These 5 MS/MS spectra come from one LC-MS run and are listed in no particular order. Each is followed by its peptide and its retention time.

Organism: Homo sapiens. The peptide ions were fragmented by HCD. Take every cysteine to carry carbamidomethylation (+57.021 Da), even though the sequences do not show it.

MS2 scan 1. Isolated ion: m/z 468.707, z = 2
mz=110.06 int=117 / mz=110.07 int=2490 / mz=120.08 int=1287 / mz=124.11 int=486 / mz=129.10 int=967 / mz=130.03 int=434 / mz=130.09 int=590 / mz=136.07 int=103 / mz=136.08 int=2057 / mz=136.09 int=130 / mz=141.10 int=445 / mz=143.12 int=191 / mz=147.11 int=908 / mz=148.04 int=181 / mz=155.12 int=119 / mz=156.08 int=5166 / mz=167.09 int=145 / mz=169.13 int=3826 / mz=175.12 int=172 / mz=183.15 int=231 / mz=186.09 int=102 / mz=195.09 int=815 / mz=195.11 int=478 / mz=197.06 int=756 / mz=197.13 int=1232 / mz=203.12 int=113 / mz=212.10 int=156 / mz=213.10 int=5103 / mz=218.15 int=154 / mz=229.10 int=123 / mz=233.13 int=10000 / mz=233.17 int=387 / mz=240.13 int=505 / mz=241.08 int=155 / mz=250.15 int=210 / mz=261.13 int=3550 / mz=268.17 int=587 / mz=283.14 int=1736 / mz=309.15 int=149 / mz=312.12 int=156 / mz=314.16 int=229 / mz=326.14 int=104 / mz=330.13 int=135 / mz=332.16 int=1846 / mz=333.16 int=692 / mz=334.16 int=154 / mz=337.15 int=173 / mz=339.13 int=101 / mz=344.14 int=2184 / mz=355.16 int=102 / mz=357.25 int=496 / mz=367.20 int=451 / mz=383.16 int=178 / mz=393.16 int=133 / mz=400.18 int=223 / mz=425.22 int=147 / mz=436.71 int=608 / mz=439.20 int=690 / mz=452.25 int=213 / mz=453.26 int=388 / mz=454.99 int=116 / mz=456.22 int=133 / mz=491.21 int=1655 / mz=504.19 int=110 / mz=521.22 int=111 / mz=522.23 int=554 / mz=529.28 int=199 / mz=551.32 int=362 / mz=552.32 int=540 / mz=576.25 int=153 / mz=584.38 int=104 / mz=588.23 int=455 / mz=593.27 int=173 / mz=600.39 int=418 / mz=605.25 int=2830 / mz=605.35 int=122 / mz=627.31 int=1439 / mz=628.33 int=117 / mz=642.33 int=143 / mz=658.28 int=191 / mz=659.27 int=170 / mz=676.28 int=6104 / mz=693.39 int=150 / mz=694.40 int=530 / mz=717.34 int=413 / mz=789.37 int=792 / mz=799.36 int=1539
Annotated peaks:
156.08,y1 +H
213.10,y2 +G
344.14,y3 +M
491.21,y4 +F
605.25,y5 +N
676.28,y6 +A
789.37,y7 +L
261.13,b2 +M(ox)L
332.16,b3 +A
593.27,b5 +NF
195.09,y2-H2O
659.27,y6-NH3
197.13,b2-CH4SO
268.17,b3-CH4SO
314.16,b3-H2O
529.28,b5-CH4SO
576.25,b5-NH3
717.34,b7-CH4SO
233.13,a2
436.71,prec-CH4SO^2+
186.09,int. AN
393.16,int. NFM
110.07,Imm-H
120.08,Imm-F
Proposed sequence: M(ox)LANFMGH
P(correct): 0.99
Eluted at 36.2 min

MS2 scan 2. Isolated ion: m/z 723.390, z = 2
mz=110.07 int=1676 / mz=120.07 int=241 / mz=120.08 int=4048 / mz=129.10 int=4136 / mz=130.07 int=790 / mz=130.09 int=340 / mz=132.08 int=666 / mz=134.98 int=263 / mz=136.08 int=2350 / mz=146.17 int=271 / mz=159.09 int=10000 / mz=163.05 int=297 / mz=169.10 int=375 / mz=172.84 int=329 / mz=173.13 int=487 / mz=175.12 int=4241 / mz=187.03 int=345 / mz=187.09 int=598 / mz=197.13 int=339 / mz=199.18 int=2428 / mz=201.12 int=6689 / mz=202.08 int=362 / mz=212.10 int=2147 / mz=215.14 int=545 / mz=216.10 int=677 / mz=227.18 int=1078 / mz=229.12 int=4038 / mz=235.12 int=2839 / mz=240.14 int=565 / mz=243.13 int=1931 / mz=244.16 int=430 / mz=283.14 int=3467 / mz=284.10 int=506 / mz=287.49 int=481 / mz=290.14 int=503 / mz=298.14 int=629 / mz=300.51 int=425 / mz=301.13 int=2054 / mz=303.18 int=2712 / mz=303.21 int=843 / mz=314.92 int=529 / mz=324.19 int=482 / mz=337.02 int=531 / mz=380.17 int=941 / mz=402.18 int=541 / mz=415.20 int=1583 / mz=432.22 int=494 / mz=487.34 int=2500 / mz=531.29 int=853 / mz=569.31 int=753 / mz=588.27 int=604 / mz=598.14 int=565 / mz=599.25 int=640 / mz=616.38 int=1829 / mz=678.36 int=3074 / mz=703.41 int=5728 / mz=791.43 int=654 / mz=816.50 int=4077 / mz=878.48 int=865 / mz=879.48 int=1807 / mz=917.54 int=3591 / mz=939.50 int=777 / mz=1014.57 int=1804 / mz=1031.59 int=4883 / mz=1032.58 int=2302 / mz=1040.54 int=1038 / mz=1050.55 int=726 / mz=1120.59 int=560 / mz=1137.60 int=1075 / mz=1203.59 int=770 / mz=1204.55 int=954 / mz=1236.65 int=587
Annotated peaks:
175.12,y1 +R
303.21,y2 +K
487.34,y4 +AL
616.38,y5 +E
703.41,y6 +S
816.50,y7 +L
917.54,y8 +T
1031.59,y9 +N
229.12,b2 +DL
415.20,b3 +W
201.12,a2
197.13,int. TL-H2O
215.14,int. TL
216.10,int. NT
301.13,int. WN
402.18,int. WNT
159.09,Imm-W
Proposed sequence: DLWNTLSEALKR
P(correct): 0.99
Eluted at 57.5 min

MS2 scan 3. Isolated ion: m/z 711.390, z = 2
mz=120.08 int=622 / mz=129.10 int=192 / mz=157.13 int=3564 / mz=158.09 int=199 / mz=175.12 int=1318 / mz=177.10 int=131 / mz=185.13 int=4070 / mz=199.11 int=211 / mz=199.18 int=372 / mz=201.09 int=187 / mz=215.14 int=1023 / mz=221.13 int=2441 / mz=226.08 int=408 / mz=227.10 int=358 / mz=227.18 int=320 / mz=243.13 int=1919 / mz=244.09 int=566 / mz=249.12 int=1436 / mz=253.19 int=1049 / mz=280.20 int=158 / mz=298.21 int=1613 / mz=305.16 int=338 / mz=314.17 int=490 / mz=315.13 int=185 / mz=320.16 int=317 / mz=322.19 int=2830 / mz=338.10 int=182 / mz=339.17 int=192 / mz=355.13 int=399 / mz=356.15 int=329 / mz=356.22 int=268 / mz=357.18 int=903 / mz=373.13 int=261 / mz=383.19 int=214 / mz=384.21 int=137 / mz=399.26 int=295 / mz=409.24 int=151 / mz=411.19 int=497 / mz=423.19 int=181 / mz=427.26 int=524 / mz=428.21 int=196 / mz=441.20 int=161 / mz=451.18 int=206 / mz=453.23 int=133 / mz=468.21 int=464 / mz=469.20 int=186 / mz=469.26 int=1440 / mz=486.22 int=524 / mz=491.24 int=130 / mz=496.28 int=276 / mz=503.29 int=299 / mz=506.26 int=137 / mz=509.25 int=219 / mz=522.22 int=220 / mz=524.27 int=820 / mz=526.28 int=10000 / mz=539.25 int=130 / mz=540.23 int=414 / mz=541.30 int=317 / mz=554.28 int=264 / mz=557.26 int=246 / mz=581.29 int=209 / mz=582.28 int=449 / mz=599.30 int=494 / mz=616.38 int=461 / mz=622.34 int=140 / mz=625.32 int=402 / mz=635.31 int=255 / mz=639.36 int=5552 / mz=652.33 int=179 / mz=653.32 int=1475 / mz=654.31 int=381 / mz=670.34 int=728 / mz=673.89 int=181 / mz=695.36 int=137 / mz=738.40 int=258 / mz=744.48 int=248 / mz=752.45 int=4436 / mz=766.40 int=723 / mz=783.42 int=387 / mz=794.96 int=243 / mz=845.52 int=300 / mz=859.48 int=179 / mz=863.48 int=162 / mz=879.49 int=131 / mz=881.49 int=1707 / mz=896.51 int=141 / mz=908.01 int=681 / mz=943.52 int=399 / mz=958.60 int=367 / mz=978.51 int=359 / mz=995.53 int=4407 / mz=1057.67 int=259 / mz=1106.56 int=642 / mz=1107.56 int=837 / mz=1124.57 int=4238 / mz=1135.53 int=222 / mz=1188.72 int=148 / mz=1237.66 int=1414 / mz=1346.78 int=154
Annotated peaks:
175.12,y1 +R
322.19,y2 +F
469.26,y3 +F
526.28,y4 +G
639.36,y5 +L
752.45,y6 +L
881.49,y7 +E
995.53,y8 +N
1124.57,y9 +E
1237.66,y10 +I
185.13,b2 +AL
298.21,b3 +I
427.26,b4 +E
541.30,b5 +N
670.34,b6 +E
783.42,b7 +L
896.51,b8 +L
158.09,y1-NH3
305.16,y2-NH3
509.25,y4-NH3
622.34,y5-NH3
863.48,y7-H2O
978.51,y8-NH3
1106.56,y9-H2O
1107.56,y9-NH3
280.20,b3-H2O
409.24,b4-H2O
524.27,b5-NH3
652.33,b6-H2O
653.32,b6-NH3
766.40,b7-NH3
879.49,b8-NH3
157.13,a2
399.26,a4
199.18,int. LI-CO
215.14,int. IE-CO
226.08,int. EN-H2O
227.18,int. LI
243.13,int. IE
244.09,int. EN
339.17,int. IEN-H2O
355.13,int. ENE-H2O
356.22,int. LIE
357.18,int. IEN
373.13,int. ENE
486.22,int. IENE
120.08,Imm-F
Proposed sequence: ALIENELLGFFR
P(correct): 0.99
Eluted at 61.6 min

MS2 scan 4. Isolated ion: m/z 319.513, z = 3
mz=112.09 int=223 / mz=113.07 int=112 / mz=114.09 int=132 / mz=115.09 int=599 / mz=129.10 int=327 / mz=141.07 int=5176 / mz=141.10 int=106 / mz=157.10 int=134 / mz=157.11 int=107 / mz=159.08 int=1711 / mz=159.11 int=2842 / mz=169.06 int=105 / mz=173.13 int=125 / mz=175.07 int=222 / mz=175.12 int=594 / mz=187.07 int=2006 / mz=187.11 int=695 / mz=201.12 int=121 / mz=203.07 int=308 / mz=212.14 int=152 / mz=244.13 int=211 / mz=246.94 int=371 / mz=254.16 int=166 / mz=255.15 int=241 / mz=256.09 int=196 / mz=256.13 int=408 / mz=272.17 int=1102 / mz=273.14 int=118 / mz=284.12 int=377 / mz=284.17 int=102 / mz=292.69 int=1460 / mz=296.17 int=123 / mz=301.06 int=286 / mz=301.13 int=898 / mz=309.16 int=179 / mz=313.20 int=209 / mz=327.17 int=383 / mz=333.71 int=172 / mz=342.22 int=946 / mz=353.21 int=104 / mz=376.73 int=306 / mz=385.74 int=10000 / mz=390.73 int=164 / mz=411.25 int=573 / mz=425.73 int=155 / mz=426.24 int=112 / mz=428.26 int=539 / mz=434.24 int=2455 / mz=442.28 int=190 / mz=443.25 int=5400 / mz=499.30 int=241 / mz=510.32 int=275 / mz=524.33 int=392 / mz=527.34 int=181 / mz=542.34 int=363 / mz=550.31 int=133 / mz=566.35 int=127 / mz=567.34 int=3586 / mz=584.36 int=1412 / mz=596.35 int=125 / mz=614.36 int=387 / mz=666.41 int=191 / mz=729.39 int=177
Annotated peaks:
175.12,y1 +R
272.17,y2 +P
527.34,y4 +VR
584.36,y5 +G
292.69,y5^2+
342.22,y6^2+ +V
385.74,y7^2+ +S
443.25,y8^2+ +D
187.07,b2 +AD
157.11,y1-H2O
254.16,y2-H2O
255.15,y2-NH3
411.25,y3-NH3
510.32,y4-NH3
567.34,y5-NH3
284.17,y5-NH3^2+
666.41,y6-NH3
333.71,y6-NH3^2+
376.73,y7-H2O^2+
434.24,y8-H2O^2+
169.06,b2-H2O
256.09,b3-H2O
159.08,a2
129.10,int. VG-CO
157.10,int. VG
159.11,int. SV-CO
175.07,int. DS-CO
187.11,int. SV
203.07,int. DS
244.13,int. SVG
313.20,int. GVR
112.09,Imm-R-NH3
Proposed sequence: ADSVGVRPR
P(correct): 0.99
Eluted at 20.7 min

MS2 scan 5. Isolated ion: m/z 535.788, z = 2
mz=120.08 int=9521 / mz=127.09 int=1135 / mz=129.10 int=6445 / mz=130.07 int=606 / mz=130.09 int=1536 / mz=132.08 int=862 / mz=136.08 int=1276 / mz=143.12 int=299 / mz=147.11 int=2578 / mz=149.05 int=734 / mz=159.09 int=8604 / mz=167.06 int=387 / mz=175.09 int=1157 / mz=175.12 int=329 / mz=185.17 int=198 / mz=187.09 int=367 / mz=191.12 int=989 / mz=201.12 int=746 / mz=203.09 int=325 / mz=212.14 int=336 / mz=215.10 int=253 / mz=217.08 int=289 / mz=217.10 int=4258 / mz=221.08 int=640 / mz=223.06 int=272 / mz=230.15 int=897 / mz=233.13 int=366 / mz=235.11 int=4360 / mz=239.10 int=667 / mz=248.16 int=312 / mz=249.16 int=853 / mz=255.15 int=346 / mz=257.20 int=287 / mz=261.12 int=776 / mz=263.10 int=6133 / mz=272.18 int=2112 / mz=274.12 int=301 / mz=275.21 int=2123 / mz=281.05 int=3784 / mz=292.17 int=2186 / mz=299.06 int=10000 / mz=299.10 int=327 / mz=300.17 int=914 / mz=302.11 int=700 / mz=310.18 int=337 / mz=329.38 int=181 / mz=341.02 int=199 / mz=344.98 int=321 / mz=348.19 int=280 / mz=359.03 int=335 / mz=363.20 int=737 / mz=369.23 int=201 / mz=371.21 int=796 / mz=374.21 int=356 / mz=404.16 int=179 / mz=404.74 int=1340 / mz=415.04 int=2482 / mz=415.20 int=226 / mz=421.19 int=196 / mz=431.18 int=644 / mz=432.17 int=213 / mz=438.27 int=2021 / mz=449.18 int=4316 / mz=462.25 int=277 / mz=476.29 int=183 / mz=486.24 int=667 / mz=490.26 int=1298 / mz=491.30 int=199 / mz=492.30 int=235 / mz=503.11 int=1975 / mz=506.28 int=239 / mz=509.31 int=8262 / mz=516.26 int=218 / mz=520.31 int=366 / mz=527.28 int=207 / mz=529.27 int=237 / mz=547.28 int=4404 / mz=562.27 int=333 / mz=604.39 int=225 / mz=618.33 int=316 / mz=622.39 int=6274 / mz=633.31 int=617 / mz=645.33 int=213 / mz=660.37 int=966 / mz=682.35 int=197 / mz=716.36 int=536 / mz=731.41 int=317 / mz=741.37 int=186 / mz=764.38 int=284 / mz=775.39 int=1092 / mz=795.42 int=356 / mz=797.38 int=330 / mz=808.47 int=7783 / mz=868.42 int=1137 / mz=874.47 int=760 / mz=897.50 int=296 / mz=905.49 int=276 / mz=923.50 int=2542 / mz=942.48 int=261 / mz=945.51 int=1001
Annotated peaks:
147.11,y1 +K
275.21,y2 +K
438.27,y3 +Y
509.31,y4 +A
622.39,y5 +I
808.47,y6 +W
404.74,y6^2+
923.50,y7 +D
462.25,y7^2+
263.10,b2 +FD
449.18,b3 +W
562.27,b4 +I
633.31,b5 +A
129.10,y1-H2O
130.09,y1-NH3
257.20,y2-H2O
905.49,y7-H2O
431.18,b3-H2O
235.11,a2
421.19,a3
272.18,int. WI-CO
274.12,int. DW-CO
292.17,int. YK
300.17,int. WI
302.11,int. DW
348.19,int. IAY
363.20,int. AYK
371.21,int. WIA
415.20,int. DWI
476.29,int. IAYK
486.24,int. DWIA
120.08,Imm-F
136.08,Imm-Y
159.09,Imm-W
Proposed sequence: FDWIAYKK
P(correct): 0.99
Eluted at 42.0 min